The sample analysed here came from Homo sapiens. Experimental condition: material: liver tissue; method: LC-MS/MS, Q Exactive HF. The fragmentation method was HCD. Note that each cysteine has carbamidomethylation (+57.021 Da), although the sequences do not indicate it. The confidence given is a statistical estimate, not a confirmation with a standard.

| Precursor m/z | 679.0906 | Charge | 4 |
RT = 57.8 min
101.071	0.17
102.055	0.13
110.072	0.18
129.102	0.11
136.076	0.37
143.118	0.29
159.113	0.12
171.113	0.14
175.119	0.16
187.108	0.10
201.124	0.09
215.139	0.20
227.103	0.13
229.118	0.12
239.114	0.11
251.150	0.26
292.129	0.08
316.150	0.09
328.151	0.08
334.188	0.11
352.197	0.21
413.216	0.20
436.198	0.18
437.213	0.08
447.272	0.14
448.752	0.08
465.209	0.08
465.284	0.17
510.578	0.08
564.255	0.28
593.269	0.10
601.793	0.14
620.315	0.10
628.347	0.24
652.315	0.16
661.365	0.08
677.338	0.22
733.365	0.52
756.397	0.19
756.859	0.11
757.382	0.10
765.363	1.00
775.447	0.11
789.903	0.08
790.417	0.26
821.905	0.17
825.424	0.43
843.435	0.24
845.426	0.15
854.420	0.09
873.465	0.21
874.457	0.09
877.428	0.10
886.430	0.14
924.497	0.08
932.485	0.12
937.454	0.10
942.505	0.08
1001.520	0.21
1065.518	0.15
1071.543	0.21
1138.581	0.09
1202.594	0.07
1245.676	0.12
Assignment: LHTIYQSVELPETHQM(ox)LLQTCR [99%]
Modified residues: oxidation on M16; Formula: C117H189N33O37S2; Monoisotopic mass: 2712.3364 Da; Error: -1.1 ppm; Explained intensity: 84%; Cleavages seen: 18 of 21; Order not shown by the fragments: L1-H2, P11-E12, T20-C21
Peak labels:
101.071	0.17 "immonium Q"
102.055	0.13 "immonium E"
110.072	0.18 "immonium H"
129.102	0.11 "?"
136.076	0.37 "immonium Y"
143.118	0.29 "?"
159.113	0.12 "internal SV-CO"
171.113	0.14 "?"
175.119	0.16 "y1"
187.108	0.10 "internal SV"
201.124	0.09 "internal VE-CO"
215.139	0.20 "internal TI"
227.103	0.13 "internal PE"
229.118	0.12 "internal VE"
239.114	0.11 "internal HT"
251.150	0.26 "b2"
292.129	0.08 "internal YQ"
316.150	0.09 "internal SVE"
328.151	0.08 "internal PET"
334.188	0.11 "b3-H2O"
352.197	0.21 "b3"
413.216	0.20 "b7-H2O++"
436.198	0.18 "y3"
437.213	0.08 "?"
447.272	0.14 "b4-H2O"
448.752	0.08 "?"
465.209	0.08 "internal PETH"
465.284	0.17 "b4"
510.578	0.08 "y12+++"
564.255	0.28 "y4"
593.269	0.10 "internal PETHQ"
601.793	0.14 "y9++"
620.315	0.10 "y10-CH4SO++"
628.347	0.24 "b5"
652.315	0.16 "y10++"
661.365	0.08 "?"
677.338	0.22 "y5"
733.365	0.52 "y12-CH4SO++"
756.397	0.19 "b6"
756.859	0.11 "?"
757.382	0.10 "?"
765.363	1.00 "y12++"
775.447	0.11 "?"
789.903	0.08 "y13-CH4SO++"
790.417	0.26 "y6"
821.905	0.17 "y13++"
825.424	0.43 "b7-H2O"
843.435	0.24 "b7"
845.426	0.15 "?"
854.420	0.09 "?"
873.465	0.21 "y7-CH4SO"
874.457	0.09 "?"
877.428	0.10 "y14-H2O++"
886.430	0.14 "y14++"
924.497	0.08 "b8-H2O"
932.485	0.12 "?"
937.454	0.10 "y7"
942.505	0.08 "b8"
1001.520	0.21 "y8-CH4SO"
1065.518	0.15 "y8"
1071.543	0.21 "b9"
1138.581	0.09 "y9-CH4SO"
1202.594	0.07 "?"
1245.676	0.12 "?"